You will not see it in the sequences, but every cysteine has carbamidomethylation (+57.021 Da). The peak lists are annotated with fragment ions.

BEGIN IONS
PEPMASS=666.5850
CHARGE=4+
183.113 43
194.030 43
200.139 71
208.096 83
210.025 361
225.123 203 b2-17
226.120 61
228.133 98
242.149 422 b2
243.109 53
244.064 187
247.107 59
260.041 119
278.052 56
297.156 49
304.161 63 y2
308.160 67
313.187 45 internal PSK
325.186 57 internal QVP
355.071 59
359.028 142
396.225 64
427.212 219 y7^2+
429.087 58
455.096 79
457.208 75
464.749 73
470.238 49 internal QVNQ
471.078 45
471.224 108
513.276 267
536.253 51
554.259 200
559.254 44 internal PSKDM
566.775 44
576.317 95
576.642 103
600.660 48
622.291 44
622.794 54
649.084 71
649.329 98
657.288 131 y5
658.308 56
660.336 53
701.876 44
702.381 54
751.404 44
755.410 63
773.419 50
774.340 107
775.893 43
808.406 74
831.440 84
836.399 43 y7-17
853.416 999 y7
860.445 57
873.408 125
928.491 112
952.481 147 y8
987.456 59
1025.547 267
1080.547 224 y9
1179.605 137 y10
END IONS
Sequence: LQPSKDMSQVNQQVQVPVSHEER (fairly high)
Molecular formula: C111H183N35O39S
Calculated monoisotopic mass: 2662.3133 Da
Mass error: -0.9 ppm
Intensity explained: 39%
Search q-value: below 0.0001

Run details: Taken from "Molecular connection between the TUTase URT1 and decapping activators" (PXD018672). The biological source of the sample is Arabidopsis thaliana. Digestion of the proteins employed trypsin.